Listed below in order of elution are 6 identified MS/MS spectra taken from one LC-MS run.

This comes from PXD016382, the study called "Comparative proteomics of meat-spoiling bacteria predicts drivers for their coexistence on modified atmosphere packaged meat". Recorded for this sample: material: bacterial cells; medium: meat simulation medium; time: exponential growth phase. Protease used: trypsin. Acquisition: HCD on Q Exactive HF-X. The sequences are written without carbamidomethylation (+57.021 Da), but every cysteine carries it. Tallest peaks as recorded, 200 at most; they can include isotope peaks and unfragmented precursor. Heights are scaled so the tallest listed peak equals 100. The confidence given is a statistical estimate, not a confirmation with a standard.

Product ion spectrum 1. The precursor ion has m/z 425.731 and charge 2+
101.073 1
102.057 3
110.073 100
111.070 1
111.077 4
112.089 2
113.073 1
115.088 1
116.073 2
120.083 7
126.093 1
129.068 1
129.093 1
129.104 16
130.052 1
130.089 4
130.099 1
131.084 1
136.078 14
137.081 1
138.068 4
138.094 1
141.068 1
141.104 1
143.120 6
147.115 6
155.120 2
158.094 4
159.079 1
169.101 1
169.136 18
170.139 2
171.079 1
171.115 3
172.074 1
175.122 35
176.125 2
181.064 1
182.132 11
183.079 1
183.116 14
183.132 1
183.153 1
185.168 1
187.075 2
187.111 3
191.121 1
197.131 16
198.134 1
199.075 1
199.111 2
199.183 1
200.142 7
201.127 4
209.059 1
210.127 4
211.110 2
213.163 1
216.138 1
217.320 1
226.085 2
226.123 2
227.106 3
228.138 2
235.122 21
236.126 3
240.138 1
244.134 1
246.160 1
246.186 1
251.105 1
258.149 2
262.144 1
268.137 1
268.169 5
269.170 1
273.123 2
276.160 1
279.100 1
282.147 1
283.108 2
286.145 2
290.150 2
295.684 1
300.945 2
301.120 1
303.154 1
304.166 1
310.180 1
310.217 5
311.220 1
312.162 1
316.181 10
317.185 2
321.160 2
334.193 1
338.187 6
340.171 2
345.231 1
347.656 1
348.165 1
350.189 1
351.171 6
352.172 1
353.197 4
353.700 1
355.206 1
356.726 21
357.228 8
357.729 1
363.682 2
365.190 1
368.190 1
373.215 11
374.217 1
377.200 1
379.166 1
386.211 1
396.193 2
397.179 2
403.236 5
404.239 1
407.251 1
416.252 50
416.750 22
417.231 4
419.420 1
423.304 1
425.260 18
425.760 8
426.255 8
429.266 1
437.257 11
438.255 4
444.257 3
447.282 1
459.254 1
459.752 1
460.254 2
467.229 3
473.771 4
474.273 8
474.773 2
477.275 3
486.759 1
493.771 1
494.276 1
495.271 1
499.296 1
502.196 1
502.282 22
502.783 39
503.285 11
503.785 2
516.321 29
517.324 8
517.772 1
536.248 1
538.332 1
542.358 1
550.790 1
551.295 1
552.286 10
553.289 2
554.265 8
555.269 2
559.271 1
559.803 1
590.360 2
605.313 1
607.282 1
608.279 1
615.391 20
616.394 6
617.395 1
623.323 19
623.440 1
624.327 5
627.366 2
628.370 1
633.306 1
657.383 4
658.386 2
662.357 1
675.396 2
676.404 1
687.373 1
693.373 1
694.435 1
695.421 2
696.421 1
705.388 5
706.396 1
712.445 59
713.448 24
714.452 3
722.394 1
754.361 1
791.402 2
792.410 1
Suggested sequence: QVADVYR - confident, 98%
Chemical formula: C37H59N11O12; Monoisotopic mass: 849.4345 Da; Bonds covered: 6 of 6; Observed mass: 849.447 Da; Order not shown by the fragments: none
Fragment matches: 175.122 = y1 +R | 338.187 = y2 +Y | 437.257 = y3 +V | 552.286 = y4 +D | 623.323 = y5 +A | 312.162 = y5²⁺ | 722.394 = y6 +V | 228.138 = b2 +QV | 158.094 = y1-NH3 | 321.160 = y2-NH3 | 605.313 = y5-H2O | 210.127 = b2-H2O | 211.110 = b2-NH3 | 282.147 = b3-NH3 | 396.193 = b4-H2O | 397.179 = b4-NH3 | 101.073 = a1 | 200.142 = a2 | 112.089 = imm. R-NH3 | 136.078 = imm. Y | 137.081 = imm. Y 13C | 176.125 = y1 13C | 553.289 = y4 13C | 624.327 = y5 13C

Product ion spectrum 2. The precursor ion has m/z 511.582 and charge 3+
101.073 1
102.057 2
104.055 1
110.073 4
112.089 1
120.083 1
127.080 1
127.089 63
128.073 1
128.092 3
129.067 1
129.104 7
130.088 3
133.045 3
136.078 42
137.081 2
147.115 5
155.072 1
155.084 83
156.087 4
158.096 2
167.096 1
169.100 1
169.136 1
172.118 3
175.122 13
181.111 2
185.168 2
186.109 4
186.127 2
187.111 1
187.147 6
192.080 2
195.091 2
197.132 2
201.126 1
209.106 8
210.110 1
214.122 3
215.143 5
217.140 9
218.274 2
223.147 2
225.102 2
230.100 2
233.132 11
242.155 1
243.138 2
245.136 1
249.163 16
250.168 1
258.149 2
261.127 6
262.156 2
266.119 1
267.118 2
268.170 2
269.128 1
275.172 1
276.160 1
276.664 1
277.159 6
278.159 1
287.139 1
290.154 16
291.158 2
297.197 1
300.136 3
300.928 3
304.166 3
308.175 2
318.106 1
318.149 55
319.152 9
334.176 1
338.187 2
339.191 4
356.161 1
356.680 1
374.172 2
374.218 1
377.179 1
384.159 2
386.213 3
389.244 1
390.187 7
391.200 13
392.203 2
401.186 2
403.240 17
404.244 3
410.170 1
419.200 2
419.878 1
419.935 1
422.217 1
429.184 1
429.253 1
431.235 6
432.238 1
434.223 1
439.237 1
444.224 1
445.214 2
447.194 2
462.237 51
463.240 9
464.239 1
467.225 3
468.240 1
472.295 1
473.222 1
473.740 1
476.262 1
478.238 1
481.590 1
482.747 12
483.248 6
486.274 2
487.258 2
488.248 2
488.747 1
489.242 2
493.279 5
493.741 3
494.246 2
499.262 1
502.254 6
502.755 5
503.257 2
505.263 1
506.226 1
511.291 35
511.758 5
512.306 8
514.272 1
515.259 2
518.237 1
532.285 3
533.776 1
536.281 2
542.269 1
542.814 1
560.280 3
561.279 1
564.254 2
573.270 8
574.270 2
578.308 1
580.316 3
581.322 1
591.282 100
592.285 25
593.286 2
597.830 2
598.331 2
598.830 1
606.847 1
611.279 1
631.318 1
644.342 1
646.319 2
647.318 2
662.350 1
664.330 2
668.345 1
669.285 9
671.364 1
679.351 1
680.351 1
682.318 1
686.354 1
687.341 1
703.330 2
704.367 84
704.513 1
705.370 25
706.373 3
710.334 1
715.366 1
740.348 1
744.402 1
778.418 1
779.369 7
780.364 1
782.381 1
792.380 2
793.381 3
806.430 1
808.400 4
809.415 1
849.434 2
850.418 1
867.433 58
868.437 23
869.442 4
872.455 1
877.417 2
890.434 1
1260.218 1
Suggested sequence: LSHEICEQM(ox)LEK - probable, 90%
Chemical formula: C63H105N17O23S2; Monoisotopic mass: 1531.7011 Da; Bonds covered: 9 of 11; Observed mass: 1531.724 Da; Order not shown by the fragments: L1-S2, E7-Q8
Fragment matches: 147.115 = y1 +K | 276.160 = y2 +E | 389.244 = y3 +L | 536.281 = y4 +M(ox) | 793.381 = y6 +EQ | 201.126 = b2 +LS | 338.187 = b3 +H | 467.225 = b4 +E | 580.316 = b5 +I | 740.348 = b6 +C | 129.104 = y1-H2O | 130.088 = y1-NH3 | 258.149 = y2-H2O | 439.237 = a4 | 101.073 = imm. Q | 102.057 = imm. E | 104.055 = imm. M | 110.073 = imm. H | 133.045 = imm. C(cam) | 581.322 = b5 13C
Likely interfering peptide: GPYLEASER [z=2] - 155.084 = b2 | 175.122 = y1 | 304.166 = y2 | 318.149 = b3 | 391.200 = y3 | 431.235 = b4 | 462.237 = y4 | 560.280 = b5 | 591.282 = y5 | 631.318 = b6 | 704.367 = y6 | 867.433 = y7

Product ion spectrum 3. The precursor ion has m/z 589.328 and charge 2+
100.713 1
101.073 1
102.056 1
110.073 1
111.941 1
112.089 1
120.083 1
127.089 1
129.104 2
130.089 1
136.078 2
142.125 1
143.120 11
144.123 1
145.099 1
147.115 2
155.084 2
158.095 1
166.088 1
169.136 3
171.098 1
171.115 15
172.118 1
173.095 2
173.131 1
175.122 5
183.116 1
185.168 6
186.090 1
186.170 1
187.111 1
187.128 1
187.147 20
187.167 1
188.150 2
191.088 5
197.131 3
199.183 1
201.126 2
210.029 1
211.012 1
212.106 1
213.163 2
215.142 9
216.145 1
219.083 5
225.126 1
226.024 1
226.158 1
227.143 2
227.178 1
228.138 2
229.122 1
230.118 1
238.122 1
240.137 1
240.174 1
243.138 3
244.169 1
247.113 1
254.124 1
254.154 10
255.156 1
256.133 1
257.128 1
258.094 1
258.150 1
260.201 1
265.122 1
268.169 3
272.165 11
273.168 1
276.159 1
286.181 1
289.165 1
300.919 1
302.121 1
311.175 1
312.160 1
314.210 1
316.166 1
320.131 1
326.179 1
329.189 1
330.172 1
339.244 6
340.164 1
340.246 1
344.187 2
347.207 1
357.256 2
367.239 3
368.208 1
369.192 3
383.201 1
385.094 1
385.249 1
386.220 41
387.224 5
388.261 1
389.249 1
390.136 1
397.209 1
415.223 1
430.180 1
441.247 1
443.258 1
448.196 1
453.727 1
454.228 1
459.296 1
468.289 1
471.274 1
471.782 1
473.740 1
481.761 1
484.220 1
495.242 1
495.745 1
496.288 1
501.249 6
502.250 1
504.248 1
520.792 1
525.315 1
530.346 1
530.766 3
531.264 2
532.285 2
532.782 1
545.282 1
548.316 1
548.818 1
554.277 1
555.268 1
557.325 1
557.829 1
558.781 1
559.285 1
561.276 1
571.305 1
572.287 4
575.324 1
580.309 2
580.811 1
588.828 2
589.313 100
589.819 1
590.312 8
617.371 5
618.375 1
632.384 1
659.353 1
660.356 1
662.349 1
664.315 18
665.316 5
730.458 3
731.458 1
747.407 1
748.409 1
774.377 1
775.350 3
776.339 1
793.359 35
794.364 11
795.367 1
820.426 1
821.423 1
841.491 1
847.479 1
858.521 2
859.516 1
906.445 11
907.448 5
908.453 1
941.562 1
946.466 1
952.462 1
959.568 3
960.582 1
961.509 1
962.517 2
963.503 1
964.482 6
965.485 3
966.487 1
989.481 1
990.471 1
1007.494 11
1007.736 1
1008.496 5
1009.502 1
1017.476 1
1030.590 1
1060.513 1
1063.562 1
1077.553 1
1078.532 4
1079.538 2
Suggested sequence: M(ox)ATQLSAAGAIK - probable, 90%
Chemical formula: C49H88N14O17S; Monoisotopic mass: 1176.6173 Da; Bonds covered: 8 of 11; Observed mass: 1176.641 Da; Order not shown by the fragments: M1-A2, S6-A7, G9-A10
Fragment matches: 147.115 = y1 +K | 260.201 = y2 +I | 388.261 = y4 +GA | 459.296 = y5 +A | 617.371 = y7 +SA | 730.458 = y8 +L | 858.521 = y9 +Q | 959.568 = y10 +T | 219.083 = b2 +M(ox)A | 320.131 = b3 +T | 448.196 = b4 +Q | 561.276 = b5 +L | 129.104 = y1-H2O | 130.089 = y1-NH3 | 314.210 = y3-NH3 | 841.491 = y9-NH3 | 941.562 = y10-H2O | 155.084 = b2-CH4SO | 256.133 = b3-CH4SO | 302.121 = b3-H2O | 430.180 = b4-H2O | 191.088 = a2 | 557.325 = parent-CH4SO²⁺ | 101.073 = imm. Q | 557.829 = parent-CH4SO²⁺ 13C | 618.375 = y7 13C | 731.458 = y8 13C
Likely interfering peptide: VATIEYDPNR [z=2] - 171.115 = b2 | 175.122 = y1 | 272.165 = b3 | 289.165 = y2 | 385.249 = b4 | 386.220 = y3 | 501.249 = y4 | 664.315 = y5 | 793.359 = y6 | 906.445 = y7 | 1007.494 = y8 | 1078.532 = y9

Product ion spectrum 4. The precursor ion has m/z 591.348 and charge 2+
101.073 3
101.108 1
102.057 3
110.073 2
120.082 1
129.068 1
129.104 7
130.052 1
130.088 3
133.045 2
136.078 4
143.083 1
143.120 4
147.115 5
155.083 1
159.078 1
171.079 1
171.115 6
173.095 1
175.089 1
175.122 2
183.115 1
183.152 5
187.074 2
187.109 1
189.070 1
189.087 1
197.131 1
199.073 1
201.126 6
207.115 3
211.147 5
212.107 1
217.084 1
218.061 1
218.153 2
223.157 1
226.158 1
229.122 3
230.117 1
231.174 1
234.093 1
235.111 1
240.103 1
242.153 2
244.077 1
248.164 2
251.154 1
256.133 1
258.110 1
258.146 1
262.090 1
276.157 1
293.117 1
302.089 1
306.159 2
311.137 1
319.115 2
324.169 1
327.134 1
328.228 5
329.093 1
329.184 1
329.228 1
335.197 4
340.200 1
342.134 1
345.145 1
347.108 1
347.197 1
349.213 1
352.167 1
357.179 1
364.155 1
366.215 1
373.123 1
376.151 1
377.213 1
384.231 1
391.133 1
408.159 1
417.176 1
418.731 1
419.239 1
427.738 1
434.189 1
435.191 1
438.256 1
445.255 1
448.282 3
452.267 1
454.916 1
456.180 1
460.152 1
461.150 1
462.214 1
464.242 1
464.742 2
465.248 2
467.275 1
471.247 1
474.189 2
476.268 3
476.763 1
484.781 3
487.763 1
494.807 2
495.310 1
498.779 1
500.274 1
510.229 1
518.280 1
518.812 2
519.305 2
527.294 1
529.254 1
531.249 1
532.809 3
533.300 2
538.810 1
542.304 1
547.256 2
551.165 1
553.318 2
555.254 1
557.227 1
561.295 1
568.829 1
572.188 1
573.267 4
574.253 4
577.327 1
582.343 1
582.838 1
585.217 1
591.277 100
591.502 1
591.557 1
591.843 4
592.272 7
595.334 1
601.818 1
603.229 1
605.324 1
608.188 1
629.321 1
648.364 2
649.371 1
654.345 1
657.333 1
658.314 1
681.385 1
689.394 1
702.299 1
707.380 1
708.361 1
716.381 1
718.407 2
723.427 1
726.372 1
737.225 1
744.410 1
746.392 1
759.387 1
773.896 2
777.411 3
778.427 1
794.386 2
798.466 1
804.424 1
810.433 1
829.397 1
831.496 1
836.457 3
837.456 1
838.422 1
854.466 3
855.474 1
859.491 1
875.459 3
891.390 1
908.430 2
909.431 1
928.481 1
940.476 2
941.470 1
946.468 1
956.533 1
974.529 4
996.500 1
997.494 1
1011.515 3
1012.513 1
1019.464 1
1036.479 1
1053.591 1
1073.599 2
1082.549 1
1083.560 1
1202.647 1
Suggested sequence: KPGTPNKMPIV - probable, 90%
Chemical formula: C53H92N14O14S; Monoisotopic mass: 1180.6638 Da; Bonds covered: 8 of 10; Observed mass: 1180.681 Da; Order not shown by the fragments: G3-T4, P5-N6
Fragment matches: 231.174 = y2 +IV | 328.228 = y3 +P | 798.466 = y7 | 956.533 = y9 +GT | 1053.591 = y10 +P | 527.294 = y10²⁺ | 226.158 = b2 +KP | 384.231 = b4 +GT | 595.334 = b6 +PN | 723.427 = b7 +K | 854.466 = b8 +M | 427.738 = b8²⁺ | 476.268 = b9²⁺ +P | 532.809 = b10²⁺ +I | 366.215 = b4-H2O | 836.457 = b8-H2O | 418.731 = b8-H2O²⁺ | 101.108 = a1 | 582.343 = parent-H2O²⁺ | 329.228 = y3 13C | 837.456 = b8-H2O 13C | 855.474 = b8 13C
Likely interfering peptide: VEDTQEVVADKVDEAK [z=3] - 147.115 = y1 | 218.153 = y2 | 229.122 = b2 | 347.197 = y3 | 561.295 = y5 | 689.394 = y6 | 804.424 = y7 | 875.459 = y8 | 974.529 = y9 | 1073.599 = y10 | 1202.647 = y11

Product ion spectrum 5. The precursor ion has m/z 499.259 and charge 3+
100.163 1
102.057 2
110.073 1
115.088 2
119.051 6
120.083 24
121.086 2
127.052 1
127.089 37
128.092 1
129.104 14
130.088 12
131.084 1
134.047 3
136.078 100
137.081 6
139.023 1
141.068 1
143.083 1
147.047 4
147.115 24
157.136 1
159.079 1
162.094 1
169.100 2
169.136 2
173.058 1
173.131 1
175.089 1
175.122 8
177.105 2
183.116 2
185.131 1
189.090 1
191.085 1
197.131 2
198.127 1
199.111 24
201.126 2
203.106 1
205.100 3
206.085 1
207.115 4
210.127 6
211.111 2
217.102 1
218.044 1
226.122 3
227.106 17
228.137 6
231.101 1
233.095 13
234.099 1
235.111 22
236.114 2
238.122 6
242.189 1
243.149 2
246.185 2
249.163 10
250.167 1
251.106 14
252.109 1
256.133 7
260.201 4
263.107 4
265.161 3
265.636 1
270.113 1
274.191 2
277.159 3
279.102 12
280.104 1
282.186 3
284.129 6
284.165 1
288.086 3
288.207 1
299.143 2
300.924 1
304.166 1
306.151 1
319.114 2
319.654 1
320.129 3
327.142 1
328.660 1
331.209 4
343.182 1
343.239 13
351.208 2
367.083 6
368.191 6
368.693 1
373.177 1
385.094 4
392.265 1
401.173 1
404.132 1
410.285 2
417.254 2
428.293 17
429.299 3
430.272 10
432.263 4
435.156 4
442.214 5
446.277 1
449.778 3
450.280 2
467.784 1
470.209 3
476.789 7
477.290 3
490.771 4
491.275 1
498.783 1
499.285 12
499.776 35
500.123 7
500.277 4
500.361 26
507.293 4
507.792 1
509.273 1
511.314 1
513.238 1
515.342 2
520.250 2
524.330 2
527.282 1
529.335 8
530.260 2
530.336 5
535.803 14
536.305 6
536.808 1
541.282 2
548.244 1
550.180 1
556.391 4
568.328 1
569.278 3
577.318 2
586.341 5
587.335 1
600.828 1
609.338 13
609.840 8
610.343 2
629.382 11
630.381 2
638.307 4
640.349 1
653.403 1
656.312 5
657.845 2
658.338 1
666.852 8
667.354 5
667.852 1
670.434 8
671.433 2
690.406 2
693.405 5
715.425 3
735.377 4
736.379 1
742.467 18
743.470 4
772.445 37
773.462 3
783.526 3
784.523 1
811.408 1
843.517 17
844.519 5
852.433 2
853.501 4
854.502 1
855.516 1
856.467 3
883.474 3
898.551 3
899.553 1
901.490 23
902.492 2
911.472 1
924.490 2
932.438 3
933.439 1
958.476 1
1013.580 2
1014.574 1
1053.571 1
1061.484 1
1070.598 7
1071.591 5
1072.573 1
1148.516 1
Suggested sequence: YDFGDDLNKPAIK - confident, 99%
Chemical formula: C68H102N16O22; Monoisotopic mass: 1494.7355 Da; Bonds covered: 11 of 12; Observed mass: 1494.755 Da; Order not shown by the fragments: P10-A11
Fragment matches: 147.115 = y1 +K | 260.201 = y2 +I | 428.293 = y4 +PA | 556.391 = y5 +K | 670.434 = y6 +N | 783.526 = y7 +L | 392.265 = y7²⁺ | 898.551 = y8 +D | 449.778 = y8²⁺ | 1013.580 = y9 +D | 507.293 = y9²⁺ | 1070.598 = y10 +G | 535.803 = y10²⁺ | 609.338 = y11²⁺ +F | 666.852 = y12²⁺ +D | 279.102 = b2 +YD | 129.104 = y1-H2O | 130.088 = y1-NH3 | 242.189 = y2-H2O | 410.285 = y4-H2O | 653.403 = y6-NH3 | 1053.571 = y10-NH3 | 600.828 = y11-NH3²⁺ | 657.845 = y12-H2O²⁺ | 658.338 = y12-NH3²⁺ | 1148.516 = b10-NH3 | 251.106 = a2 | 282.186 = internal PAI | 288.086 = internal GDD | 320.129 = internal DFG | 401.173 = internal GDDL | 435.156 = internal DFGD | 120.083 = imm. F | 136.078 = imm. Y | 121.086 = imm. F 13C | 137.081 = imm. Y 13C | 252.109 = a2 13C | 280.104 = b2 13C | 429.299 = y4 13C | 450.280 = y8²⁺ 13C | 507.792 = y9²⁺ 13C | 536.305 = y10²⁺ 13C | 536.808 = y10²⁺ 13C2 | 609.840 = y11²⁺ 13C | 610.343 = y11²⁺ 13C2 | 667.354 = y12²⁺ 13C | 667.852 = y12²⁺ 13C2 | 671.433 = y6 13C | 784.523 = y7 13C | 899.553 = y8 13C

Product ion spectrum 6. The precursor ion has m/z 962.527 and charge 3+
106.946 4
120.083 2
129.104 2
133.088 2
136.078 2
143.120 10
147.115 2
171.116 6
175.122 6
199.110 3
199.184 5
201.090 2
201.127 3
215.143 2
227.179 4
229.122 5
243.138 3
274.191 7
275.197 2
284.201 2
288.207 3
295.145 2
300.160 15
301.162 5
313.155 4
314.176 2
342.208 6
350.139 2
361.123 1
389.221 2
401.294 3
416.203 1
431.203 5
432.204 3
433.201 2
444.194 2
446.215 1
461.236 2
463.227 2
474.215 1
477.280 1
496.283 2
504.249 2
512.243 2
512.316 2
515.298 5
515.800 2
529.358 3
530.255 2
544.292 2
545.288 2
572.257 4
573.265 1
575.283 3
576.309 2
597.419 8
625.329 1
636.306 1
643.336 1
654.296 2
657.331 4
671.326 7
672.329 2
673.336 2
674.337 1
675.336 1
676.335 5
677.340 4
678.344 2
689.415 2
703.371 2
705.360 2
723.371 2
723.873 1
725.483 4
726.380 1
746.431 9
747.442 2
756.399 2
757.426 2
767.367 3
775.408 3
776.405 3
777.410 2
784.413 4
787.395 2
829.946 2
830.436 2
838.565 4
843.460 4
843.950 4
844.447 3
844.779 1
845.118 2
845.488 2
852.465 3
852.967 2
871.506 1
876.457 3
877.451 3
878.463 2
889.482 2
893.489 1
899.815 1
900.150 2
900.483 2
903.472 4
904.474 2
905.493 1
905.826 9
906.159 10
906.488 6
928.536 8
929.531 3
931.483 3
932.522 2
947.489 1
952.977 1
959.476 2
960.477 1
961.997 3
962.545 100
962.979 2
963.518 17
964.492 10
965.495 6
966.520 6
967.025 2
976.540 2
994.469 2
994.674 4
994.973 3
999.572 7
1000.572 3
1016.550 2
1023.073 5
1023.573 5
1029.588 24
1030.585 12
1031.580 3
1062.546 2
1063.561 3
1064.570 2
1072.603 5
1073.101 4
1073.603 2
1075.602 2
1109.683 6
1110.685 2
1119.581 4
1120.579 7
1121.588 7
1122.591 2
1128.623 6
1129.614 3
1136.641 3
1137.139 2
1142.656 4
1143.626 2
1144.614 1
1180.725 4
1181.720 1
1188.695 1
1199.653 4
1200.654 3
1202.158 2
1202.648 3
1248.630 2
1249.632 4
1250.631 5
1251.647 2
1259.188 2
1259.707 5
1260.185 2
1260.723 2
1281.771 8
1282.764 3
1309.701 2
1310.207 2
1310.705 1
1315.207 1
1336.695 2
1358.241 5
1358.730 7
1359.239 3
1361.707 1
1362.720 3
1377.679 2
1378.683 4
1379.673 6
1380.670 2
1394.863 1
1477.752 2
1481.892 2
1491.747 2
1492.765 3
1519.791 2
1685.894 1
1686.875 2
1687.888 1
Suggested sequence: AVPTNMQVIFVGDKDQLPSVGPGQFLK - probable, 90%
Chemical formula: C131H209N33O38S; Monoisotopic mass: 2884.5157 Da; Bonds covered: 16 of 26; Observed mass: 2884.559 Da; Order not shown by the fragments: A1-V2, F10-V11, G12-D13, K14-L17, P22-L26
Fragment matches: 147.115 = y1 +K | 689.415 = y6 | 746.431 = y7 +G | 845.488 = y8 +V | 932.522 = y9 +S | 1029.588 = y10 +P | 515.298 = y10²⁺ | 757.426 = y14²⁺ | 1685.894 = y16 +GD | 843.460 = y16²⁺ | 966.520 = y18²⁺ +FV | 1023.073 = y19²⁺ +I | 1072.603 = y20²⁺ +V | 1136.641 = y21²⁺ +Q | 1202.158 = y22²⁺ +M | 1259.188 = y23²⁺ +N | 1309.701 = y24²⁺ +T | 1358.241 = y25²⁺ +P | 905.826 = y25³⁺ | 171.116 = b2 +AV | 129.104 = y1-H2O | 1361.707 = b26-NH3²⁺ | 143.120 = a2 | 295.145 = internal PTN-H2O | 313.155 = internal PTN | 572.257 = internal PTNMQ | 671.326 = internal PTNMQV | 120.083 = imm. F | 515.800 = y10²⁺ 13C | 573.265 = internal PTNMQ 13C | 672.329 = internal PTNMQV 13C | 906.159 = y25³⁺ 13C | 906.488 = y25³⁺ 13C2 | 967.025 = y18²⁺ 13C | 1023.573 = y19²⁺ 13C | 1030.585 = y10 13C | 1031.580 = y10 13C2 | 1073.101 = y20²⁺ 13C | 1073.603 = y20²⁺ 13C2 | 1137.139 = y21²⁺ 13C | 1310.207 = y24²⁺ 13C | 1310.705 = y24²⁺ 13C2
Likely interfering peptide: DLAMLEEGVSTVTADDVR [z=2] - 175.122 = y1 | 229.122 = b2 | 274.191 = y2 | 300.160 = b3 | 389.221 = y3 | 431.203 = b4 | 504.249 = y4 | 544.292 = b5 | 575.283 = y5 | 673.336 = b6 | 676.335 = y6 | 775.408 = y7 | 876.457 = y8 | 1119.581 = y11 | 1248.630 = y12 | 1377.679 = y13